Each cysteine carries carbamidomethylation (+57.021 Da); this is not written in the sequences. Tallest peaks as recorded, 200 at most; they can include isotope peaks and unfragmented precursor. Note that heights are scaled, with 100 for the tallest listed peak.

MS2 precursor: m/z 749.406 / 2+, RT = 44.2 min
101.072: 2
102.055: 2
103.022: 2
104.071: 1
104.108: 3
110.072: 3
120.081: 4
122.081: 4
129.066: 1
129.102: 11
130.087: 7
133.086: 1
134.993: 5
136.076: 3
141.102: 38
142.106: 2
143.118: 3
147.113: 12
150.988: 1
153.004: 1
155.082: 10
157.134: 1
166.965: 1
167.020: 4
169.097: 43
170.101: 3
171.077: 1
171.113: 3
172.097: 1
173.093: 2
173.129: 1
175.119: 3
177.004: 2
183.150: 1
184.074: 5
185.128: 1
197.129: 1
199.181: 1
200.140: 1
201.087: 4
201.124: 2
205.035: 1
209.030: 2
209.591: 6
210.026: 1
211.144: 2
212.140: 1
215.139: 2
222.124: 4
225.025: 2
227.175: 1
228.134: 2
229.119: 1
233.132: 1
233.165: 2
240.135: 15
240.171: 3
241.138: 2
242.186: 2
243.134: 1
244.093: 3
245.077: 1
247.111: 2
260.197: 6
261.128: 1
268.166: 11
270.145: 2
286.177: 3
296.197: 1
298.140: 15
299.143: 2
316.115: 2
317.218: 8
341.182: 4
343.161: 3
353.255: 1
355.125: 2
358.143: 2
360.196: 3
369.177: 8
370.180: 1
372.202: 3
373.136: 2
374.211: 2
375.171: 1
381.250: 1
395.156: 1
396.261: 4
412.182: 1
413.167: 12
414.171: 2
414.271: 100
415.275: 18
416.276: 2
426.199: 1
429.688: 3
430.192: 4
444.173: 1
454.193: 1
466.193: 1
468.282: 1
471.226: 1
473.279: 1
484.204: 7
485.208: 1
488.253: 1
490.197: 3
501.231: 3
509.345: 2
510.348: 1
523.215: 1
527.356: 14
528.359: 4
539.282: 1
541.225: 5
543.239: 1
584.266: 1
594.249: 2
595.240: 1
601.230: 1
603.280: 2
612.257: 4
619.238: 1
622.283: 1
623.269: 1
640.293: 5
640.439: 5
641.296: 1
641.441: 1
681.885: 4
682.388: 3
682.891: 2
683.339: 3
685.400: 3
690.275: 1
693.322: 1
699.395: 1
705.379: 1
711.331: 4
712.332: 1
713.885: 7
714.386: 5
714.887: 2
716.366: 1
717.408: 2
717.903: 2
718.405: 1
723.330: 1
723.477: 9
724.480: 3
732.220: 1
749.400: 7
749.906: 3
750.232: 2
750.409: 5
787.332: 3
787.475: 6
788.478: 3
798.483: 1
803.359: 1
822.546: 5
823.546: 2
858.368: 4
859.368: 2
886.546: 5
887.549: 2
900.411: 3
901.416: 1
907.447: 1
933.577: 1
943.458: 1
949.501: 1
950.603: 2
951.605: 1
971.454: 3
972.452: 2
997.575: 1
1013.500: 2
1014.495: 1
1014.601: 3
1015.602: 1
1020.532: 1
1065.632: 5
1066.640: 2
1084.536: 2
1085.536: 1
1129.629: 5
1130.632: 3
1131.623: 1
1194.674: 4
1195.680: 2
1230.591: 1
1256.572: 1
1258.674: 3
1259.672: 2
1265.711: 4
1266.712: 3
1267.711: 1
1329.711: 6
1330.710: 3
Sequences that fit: {"APAEDQVM(ox)ILPGLK": "confident"}
Calculated mass: 1496.7909 Da
Bonds covered: 13 of 13
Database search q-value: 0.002
Neutral mass: 1496.797 Da
Order not fixed by the main ion series: none
Fragment ions: 101.072 Q immonium, 102.055 E immonium, 129.102 y1-H2O, 130.087 y1-NH3, 141.102 a2, 142.106 a2 isotope, 143.118 internal-GL-CO, 147.113 y1, 155.082 internal-PG, 169.097 b2, 170.101 b2 isotope, 171.113 internal-GL, 173.093 internal-AE-CO, 183.150 internal-LP-CO, 199.181 internal-IL-CO, 200.140 internal-QV-CO, 201.087 internal-AE, 211.144 internal-LP, 212.140 a3, 222.124 b3-H2O, 227.175 internal-IL, 228.134 internal-QV, 233.132 internal-M(ox)I-CO, 240.135 b3, 241.138 b3 isotope, 242.186 y2-H2O, 244.093 internal-DQ, 245.077 internal-ED, 247.111 internal-VM(ox), 260.197 y2, 261.128 internal-M(ox)I, 268.166 internal-LPG, 298.140 internal-PAE, 299.143 internal-PAE isotope, 316.115 internal-AED, 317.218 y3, 341.182 a4, 343.161 internal-DQV, 355.125 internal-EDQ-H2O, 360.196 internal-VM(ox)I, 369.177 b4, 370.180 b4 isotope, 373.136 internal-EDQ, 374.211 internal-M(ox)IL, 375.171 internal-QVM(ox), 381.250 internal-ILPG, 396.261 y4-H2O, 413.167 internal-PAED, 414.171 internal-PAED isotope, 414.271 y4, 415.275 y4 isotope, 416.276 y4 2nd isotope, 444.173 internal-AEDQ, 466.193 b5-H2O, 473.279 internal-VM(ox)IL, 484.204 b5, 485.208 b5 isotope, 488.253 internal-QVM(ox)I, 490.197 internal-DQVM(ox), 527.356 y5, 528.359 y5 isotope, 541.225 internal-PAEDQ, 584.266 a6, 594.249 b6-H2O, 595.240 b6-NH3, 612.257 b6, 640.293 internal-PAEDQV, 640.439 y6, 641.296 internal-PAEDQV isotope, 641.441 y6 isotope, 681.885 y13-CH4SO++, 682.388 y13-CH4SO++ isotope, 682.891 y13-CH4SO++ 2nd isotope, 683.339 a7, 693.322 b7-H2O, 711.331 b7, 712.332 b7 isotope, 713.885 y13++, 714.386 y13++ isotope, 714.887 y13++ 2nd isotope, 717.408 parent-CH4SO++, 717.903 parent-CH4SO++ isotope, 718.405 parent-CH4SO++ 2nd isotope, 723.477 y7-CH4SO, 724.480 y7-CH4SO isotope, 749.400 parent++, 749.906 parent++ isotope, 787.475 y7, 788.478 y7 isotope, 822.546 y8-CH4SO, 823.546 y8-CH4SO isotope, 858.368 b8, 859.368 b8 isotope, 886.546 y8, 887.549 y8 isotope, 907.447 b9-CH4SO, 943.458 a9, 950.603 y9-CH4SO, 951.605 y9-CH4SO isotope, 971.454 b9, 972.452 b9 isotope, 997.575 y9-NH3, 1014.601 y9, 1015.602 y9 isotope, 1020.532 b10-CH4SO, 1065.632 y10-CH4SO, 1066.640 y10-CH4SO isotope, 1084.536 b10, 1085.536 b10 isotope, 1129.629 y10, 1130.632 y10 isotope, 1194.674 y11-CH4SO, 1195.680 y11-CH4SO isotope, 1258.674 y11, 1259.672 y11 isotope, 1265.711 y12-CH4SO, 1266.712 y12-CH4SO isotope, 1267.711 y12-CH4SO 2nd isotope, 1329.711 y12, 1330.710 y12 isotope

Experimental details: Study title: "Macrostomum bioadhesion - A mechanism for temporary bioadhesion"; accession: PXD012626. Sample species: Macrostomum lignano. Footprint, tail tissue or PNA pull-down proteins reduced (DTT), alkylated (iodoacetamide), digested with trypsin, chymotrypsin, V8, LysC or LysN, ZipTip C18 cleanup; nano-HPLC C18 column coupled to Q Exactive. Experimental condition: strain: DV1. The peptides result from digestion with trypsin. The fragmentation method was HCD, and the measurements were made on Q Exactive.